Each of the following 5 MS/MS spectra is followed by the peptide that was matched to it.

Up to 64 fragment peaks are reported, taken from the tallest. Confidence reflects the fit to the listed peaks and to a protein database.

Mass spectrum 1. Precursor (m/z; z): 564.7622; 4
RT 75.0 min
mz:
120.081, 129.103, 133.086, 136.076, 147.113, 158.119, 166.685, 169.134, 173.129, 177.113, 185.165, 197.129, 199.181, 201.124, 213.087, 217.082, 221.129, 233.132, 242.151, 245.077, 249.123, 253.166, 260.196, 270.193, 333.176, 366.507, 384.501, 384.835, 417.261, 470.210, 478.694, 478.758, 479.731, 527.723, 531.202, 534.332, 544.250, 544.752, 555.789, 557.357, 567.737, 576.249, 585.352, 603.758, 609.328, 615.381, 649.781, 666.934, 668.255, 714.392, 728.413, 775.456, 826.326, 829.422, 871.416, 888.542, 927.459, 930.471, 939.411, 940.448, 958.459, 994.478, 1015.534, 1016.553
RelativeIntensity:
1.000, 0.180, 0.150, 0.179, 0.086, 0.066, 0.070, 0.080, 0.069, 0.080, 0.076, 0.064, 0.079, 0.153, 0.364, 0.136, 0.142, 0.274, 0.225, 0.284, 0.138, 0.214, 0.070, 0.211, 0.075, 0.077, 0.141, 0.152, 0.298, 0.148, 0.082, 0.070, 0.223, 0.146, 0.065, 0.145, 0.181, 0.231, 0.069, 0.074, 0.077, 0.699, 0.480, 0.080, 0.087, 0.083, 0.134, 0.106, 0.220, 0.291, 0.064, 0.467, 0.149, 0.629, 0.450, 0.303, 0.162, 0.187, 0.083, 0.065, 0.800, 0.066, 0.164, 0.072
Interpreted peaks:
mz,ion
531.202,y4
668.255,y5 +H
826.326,y7 +SA
939.411,y8 +L
470.210,y8++
527.723,y9++ +D
576.249,y10++ +P
384.501,y10+++
649.781,y11++ +F
270.193,b2 +LR
417.261,b3 +F
585.352,b5 +PA
714.392,b6 +E
829.422,b7 +D
958.459,b8 +E
479.731,b8++
544.250,y10-CH4SO++
567.737,y10-NH3++
253.166,b2-NH3
940.448,b8-H2O
544.752,b9-NH3++
557.357,a5
930.471,a8
173.129,int LS-CO
201.124,int LS
213.087,int PD
217.082,int ED-CO
245.077,int ED
120.081,immonium F
384.835,y10+++ 13C
Suggested sequence: LRFPAEDEFPDLSAHNNHM[+15.9949] (prob. 99%)
Explained intensity: 63% | Protein: Creatine kinase B-type (CKB, P12277) | Protein's organism: Homo sapiens

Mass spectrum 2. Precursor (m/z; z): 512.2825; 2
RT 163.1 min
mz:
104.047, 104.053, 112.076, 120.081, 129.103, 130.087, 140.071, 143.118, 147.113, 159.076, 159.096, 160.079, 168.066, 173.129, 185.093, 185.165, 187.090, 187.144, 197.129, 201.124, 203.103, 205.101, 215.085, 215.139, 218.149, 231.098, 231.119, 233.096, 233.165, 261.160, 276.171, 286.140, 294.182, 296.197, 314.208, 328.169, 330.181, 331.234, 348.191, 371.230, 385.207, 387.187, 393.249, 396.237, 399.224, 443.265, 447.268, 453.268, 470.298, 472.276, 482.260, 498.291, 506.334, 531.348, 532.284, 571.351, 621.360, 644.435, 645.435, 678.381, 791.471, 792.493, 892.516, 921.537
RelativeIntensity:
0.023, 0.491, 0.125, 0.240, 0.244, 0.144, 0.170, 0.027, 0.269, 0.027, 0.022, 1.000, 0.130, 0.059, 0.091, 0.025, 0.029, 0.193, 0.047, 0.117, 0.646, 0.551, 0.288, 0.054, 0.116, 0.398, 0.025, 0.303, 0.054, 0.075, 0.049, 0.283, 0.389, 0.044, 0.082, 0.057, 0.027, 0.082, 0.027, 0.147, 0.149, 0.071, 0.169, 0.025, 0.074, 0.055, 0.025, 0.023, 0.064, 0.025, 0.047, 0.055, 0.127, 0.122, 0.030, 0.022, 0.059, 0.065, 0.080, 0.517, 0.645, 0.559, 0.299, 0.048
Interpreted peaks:
mz,ion
147.113,y1 +K
294.182,y2 +F
393.249,y3 +V
506.334,y4 +I
621.360,y5 +D
678.381,y6 +G
791.471,y7 +L
396.237,y7++
892.516,y8 +T
233.096,b2 +MT
129.103,y1-H2O
130.087,y1-NH3
276.171,y2-H2O
215.085,b2-H2O
328.169,b3-H2O
205.101,a2
187.144,int TL-CO
197.129,int TL-H2O
215.139,int TL
286.140,int LGD
385.207,int GDIV
387.187,int TLGD
399.224,int LGDI
104.053,immonium M
120.081,immonium F
Suggested sequence: MTLGDIVFK (prob. 99%)
Explained intensity: 55% | Protein: Fatty acid-binding protein, liver (FABP1, P07148) | Protein's organism: Homo sapiens

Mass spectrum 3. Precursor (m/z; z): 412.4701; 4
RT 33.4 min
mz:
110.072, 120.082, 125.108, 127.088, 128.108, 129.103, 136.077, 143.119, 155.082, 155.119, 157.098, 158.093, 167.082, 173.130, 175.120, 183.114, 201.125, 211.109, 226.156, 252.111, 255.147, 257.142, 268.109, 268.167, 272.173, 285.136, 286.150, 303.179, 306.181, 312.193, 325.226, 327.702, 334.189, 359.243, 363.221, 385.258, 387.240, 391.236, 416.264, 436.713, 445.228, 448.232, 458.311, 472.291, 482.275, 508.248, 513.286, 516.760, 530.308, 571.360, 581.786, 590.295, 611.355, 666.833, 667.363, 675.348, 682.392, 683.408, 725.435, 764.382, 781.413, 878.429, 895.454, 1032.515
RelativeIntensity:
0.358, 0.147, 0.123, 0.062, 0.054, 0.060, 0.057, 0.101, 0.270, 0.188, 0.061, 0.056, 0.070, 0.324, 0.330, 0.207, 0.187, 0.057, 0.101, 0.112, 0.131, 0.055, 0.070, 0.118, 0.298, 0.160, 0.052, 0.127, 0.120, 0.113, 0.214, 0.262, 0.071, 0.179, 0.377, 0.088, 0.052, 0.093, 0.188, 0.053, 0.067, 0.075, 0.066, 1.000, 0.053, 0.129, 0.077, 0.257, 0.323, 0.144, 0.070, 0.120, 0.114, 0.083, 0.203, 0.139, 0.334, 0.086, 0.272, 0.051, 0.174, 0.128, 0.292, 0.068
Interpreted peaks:
mz,ion
175.120,y1 +R
303.179,y2 +Q
416.264,y3 +L
530.308,y4 +N
667.363,y5 +H
334.189,y5++
781.413,y6 +N
895.454,y7 +N
448.232,y7++
1032.515,y8 +H
516.760,y8++
590.295,y9++ +F
675.348,y11++ +GL
201.125,b2 +LS
158.093,y1-NH3
286.150,y2-NH3
513.286,y4-NH3
257.142,y4-NH3++
764.382,y6-NH3
878.429,y7-NH3
508.248,y8-NH3++
581.786,y9-NH3++
666.833,y11-NH3++
183.114,b2-H2O
173.130,a2
127.088,int PG-CO
155.082,int PG
252.111,int HN
268.167,int PGL
285.136,int FH
110.072,immonium H
120.082,immonium F
Suggested sequence: LSPGLFHNNHNLQR (prob. 99%)
Explained intensity: 50% | Protein: Leucine-rich repeat-containing protein 15 (LRRC15, Q8TF66) | Protein's organism: Homo sapiens

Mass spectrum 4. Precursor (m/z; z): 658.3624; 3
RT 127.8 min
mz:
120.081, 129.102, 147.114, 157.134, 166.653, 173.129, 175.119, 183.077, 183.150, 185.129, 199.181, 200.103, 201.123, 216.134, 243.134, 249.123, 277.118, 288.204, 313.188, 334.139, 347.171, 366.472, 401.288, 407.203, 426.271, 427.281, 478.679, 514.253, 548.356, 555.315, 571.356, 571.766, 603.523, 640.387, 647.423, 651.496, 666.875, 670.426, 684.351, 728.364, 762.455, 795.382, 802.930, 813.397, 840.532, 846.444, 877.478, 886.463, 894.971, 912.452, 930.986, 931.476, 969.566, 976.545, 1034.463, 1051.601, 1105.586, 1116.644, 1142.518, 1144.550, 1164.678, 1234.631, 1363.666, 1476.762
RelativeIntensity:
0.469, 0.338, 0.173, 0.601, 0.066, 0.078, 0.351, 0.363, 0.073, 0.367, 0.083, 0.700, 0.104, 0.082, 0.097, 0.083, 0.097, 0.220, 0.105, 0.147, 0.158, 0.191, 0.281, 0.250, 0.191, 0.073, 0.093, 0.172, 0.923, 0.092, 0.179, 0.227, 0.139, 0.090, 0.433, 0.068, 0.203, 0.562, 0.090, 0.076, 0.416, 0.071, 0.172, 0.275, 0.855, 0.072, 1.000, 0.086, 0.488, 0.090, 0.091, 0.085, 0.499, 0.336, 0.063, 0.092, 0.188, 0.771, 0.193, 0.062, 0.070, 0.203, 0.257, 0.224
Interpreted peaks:
mz,ion
175.119,y1 +R
288.204,y2 +I
401.288,y3 +L
548.356,y4 +F
647.423,y5 +V
762.455,y6 +D
877.478,y7 +D
976.545,y8 +V
1105.586,y9 +E
1234.631,y10 +E
1363.666,y11 +E
1476.762,y12 +L
802.930,y13++ +K
846.444,y14++ +S
894.971,y15++ +P
185.129,b2 +LA
886.463,y15-NH3++
157.134,a2
216.134,int SK
243.134,int LE
313.188,int PSK
426.271,int PSKL
555.315,int PSKLE
120.081,immonium F
Suggested sequence: LAPSKLEEEVDDVFLIR (prob. 99%)
Explained intensity: 49% | Protein: G-rich sequence factor 1 (GRSF1, Q12849) | Protein's organism: Homo sapiens

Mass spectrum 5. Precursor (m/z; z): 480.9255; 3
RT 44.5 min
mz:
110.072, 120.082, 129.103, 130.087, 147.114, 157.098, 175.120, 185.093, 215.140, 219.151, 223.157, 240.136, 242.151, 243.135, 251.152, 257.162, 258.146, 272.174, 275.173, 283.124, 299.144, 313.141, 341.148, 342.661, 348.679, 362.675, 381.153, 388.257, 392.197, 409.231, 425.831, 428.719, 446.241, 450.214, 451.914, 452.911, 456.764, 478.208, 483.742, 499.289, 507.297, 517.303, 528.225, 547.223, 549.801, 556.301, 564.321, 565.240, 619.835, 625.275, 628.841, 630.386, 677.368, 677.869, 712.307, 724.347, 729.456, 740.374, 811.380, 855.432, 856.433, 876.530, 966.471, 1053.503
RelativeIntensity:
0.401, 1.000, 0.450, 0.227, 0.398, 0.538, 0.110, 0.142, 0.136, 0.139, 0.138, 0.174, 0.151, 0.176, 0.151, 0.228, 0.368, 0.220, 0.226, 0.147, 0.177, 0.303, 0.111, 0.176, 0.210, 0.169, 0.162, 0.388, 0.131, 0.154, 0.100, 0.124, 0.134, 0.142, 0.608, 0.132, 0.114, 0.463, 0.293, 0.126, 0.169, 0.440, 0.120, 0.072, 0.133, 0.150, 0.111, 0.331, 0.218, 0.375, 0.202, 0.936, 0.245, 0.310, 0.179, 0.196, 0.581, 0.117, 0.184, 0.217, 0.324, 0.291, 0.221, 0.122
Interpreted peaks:
mz,ion
147.114,y1 +K
275.173,y2 +Q
388.257,y3 +I
517.303,y4 +E
630.386,y5 +I
729.456,y6 +V
876.530,y7 +F
507.297,y8++ +H
564.321,y9++ +N
628.841,y10++ +E
677.368,y11++ +P
451.914,y11+++
185.093,b2 +SP
565.240,b5 +ENH
283.124,b5++
712.307,b6 +F
811.380,b7 +V
1053.503,b9 +IE
129.103,y1-H2O
130.087,y1-NH3
257.162,y2-H2O
258.146,y2-NH3
499.289,y4-H2O
619.835,y10-H2O++
157.098,a2
215.140,int IE-CO
242.151,int IQ
243.135,int IE
341.148,int PEN
381.153,int ENH
478.208,int PENH
528.225,int ENHF
625.275,int PENHF
724.347,int PENHFV
110.072,immonium H
120.082,immonium F
677.869,y11++ 13C
Suggested sequence: SPENHFVIEIQK (prob. 99%)
Explained intensity: 72% | Protein: CUB domain-containing protein 1 (CDCP1, Q9H5V8) | Protein's organism: Homo sapiens

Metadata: The sample was sourced from Homo sapiens. Fragmentation type: HCD.